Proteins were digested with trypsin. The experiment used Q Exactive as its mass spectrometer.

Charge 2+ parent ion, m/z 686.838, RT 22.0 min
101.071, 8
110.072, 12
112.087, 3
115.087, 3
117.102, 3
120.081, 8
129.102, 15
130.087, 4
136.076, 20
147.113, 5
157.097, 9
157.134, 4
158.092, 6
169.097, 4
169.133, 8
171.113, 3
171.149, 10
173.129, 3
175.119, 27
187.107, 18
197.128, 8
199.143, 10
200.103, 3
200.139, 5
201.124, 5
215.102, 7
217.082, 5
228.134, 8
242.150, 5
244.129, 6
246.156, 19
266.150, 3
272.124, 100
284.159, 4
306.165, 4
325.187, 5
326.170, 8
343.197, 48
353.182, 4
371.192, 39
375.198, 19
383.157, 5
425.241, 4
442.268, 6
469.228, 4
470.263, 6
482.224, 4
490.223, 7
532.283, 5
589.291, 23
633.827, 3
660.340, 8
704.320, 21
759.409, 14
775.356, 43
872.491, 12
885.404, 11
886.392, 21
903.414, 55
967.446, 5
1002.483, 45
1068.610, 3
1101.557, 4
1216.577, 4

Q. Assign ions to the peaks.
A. y(1) = 175.119 | y(2) = 246.156 | y(3) = 375.198 | y(4) = 490.223 | y(5) = 589.291 | y(6) = 704.320 | y(7) = 775.356 | y(8) = 903.414 | y(9) = 1002.483 | y(10) = 1101.557 | y(11) = 1216.577 | b(2) = 157.097 | b(3) = 272.124 | b(4) = 371.192 | b(5) = 470.263 | y(1)-NH3 = 158.092 | y(8)-H2O = 885.404 | y(8)-NH3 = 886.392 | b(4)-H2O = 353.182 | a(2) = 129.102 | a(3) = 244.129 | a(4) = 343.197 | a(5) = 442.268 | int VV-CO = 171.149 | int DV-CO = 187.107 | int VV = 199.143 | int QA = 200.103 | int VQ-CO = 200.139 | int DV = 215.102 | int VQ = 228.134 | immonium Q = 101.071 | immonium R-NH3 = 112.087

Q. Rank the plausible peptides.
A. VGDVVQADVDEAR
Certainty: firm, 99%
Runners-up: none
Likely interfering peptide: TDSPVIVQASAGAR, charge 2, m/z 686.36; its peaks: b(2) = 217.082 | y(6) = 532.283 | y(7) = 660.340 | y(8) = 759.409 | y(9) = 872.491 | y(11) = 1068.610